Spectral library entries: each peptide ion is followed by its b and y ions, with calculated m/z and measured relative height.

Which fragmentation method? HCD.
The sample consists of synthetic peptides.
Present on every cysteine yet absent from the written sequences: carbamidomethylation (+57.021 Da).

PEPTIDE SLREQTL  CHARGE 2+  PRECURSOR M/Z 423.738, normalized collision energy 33
132.102 61 y1
201.123 21 b2
233.150 35 y2
307.666 5 b5 2+
357.224 31 b3
358.190 5 b6 2+
486.267 43 b4
614.326 100 b5
646.352 47 y5
715.373 40 b6
759.436 5 y6

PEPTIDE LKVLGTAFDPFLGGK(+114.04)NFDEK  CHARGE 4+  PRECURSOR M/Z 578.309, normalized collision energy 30
147.113 5 y1
242.186 7 b2
276.155 14 y2
341.255 7 b3
391.182 5 y3
447.719 3 y6 2+
454.339 6 b4
455.898 11 y11 3+
476.230 4 y7 2+
504.741 8 y8 2+
511.360 2 b5
538.251 5 y4
561.283 12 y9 2+
612.408 9 b6
634.817 9 y10 2+
652.294 11 y5
683.344 100 y11 2+
683.445 13 b7
740.857 18 y12 2+
814.391 9 y13 2+
830.513 2 b8
849.910 3 y14 2+
894.432 4 y6
945.540 14 b9
951.453 8 y7
1008.474 43 y8
1121.559 16 y9
1268.627 4 y10

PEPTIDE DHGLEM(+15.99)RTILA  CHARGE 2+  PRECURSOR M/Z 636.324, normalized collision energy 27
203.139 12 y2
253.093 100 b2
310.115 21 b3
423.199 12 b4
478.716 24 b8 2+
535.258 74 b9 2+
552.241 6 b5
573.372 3 y5
578.811 29 y10 2+
591.800 71 b10 2+
720.407 9 y6
849.450 12 y7
962.534 6 y8
1019.555 44 y9
1069.510 6 b9

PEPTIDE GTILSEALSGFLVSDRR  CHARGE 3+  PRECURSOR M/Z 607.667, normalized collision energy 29
159.076 2 b2
175.119 1 y1
272.160 6 b3
331.220 6 y2
385.245 2 b4
475.264 2 y8 2+
518.780 4 y9 2+
575.322 6 y10 2+
610.841 14 y11 2+
675.362 20 y12 2+
718.878 100 y13 2+
775.420 65 y14 2+
831.962 12 y15 2+